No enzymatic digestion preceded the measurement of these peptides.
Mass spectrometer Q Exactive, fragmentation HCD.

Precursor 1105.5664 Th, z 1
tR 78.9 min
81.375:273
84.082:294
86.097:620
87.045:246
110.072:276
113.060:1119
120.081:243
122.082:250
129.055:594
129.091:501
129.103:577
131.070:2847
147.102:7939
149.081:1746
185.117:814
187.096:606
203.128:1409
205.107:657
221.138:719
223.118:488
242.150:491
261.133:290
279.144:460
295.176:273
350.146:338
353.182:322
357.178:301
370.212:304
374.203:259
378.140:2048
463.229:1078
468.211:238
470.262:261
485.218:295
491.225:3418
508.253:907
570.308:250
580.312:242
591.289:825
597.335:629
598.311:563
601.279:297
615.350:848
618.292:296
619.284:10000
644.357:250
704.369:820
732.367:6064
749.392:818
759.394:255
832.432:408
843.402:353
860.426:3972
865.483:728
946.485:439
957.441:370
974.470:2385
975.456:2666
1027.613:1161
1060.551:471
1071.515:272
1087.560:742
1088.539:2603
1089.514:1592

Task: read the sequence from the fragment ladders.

From precursor m/z 1105.5664 and charge 1+, the neutral mass comes to 1104.559 Da.

With water plus a proton (19.018) as the starting point, the y ladder from the C-terminus reads:
y? 374.203: +355.185 = a gap, left open
y? 615.350: +241.147 = a gap consistent with L/I + Q
y? 865.483: +250.133 = a gap consistent with H + L/I
Between the last y ion and the whole peptide (MH+): 240.08 = a gap consistent with C + H

b ladder (N-terminus first), start = proton (1.007):
b? 378.140: +377.133 = a gap, left open
b? 491.225: +113.085 = L/I
b? 619.284: +128.059 = Q
b? 732.367: +113.083 = L/I
b? 860.426: +128.059 = Q
b? 974.470: +114.044 = N
From the last b ion to the whole peptide (MH+ - H2O): 113.09 = L/I

Between the cleavages of b 378.140 and y 865.483, by the precursor mass: 137.05 = H

These steps get as far as (240.08 Da)HLQLQNL, leaving the gaps open. Each L may be isoleucine.

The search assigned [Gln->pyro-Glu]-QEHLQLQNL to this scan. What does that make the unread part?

240.08: [Gln->pyro-Glu]-QE, 240.075 by calculation
The whole peptide comes to 1104.556 Da, against 1104.559 measured.

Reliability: confident
Identified fragments: y3 = 374.203 | y5 = 615.350 | y7 = 865.483 | b3 = 378.140 | b4 = 491.225 | b5 = 619.284 | b6 = 732.367 | b7 = 860.426 | b8 = 974.470 | y4-NH3 = 470.262 | b7-NH3 = 843.402 | b8-NH3 = 957.441 | a3 = 350.146 | a4 = 463.229 | a5 = 591.289 | a6 = 704.369 | a7 = 832.432 | precursor-H2O = 1087.560 | precursor-NH3 = 1088.539 | internal LQ = 242.150 | internal EHLQ = 508.253 | Imm-L/I = 86.097 | Imm-H = 110.072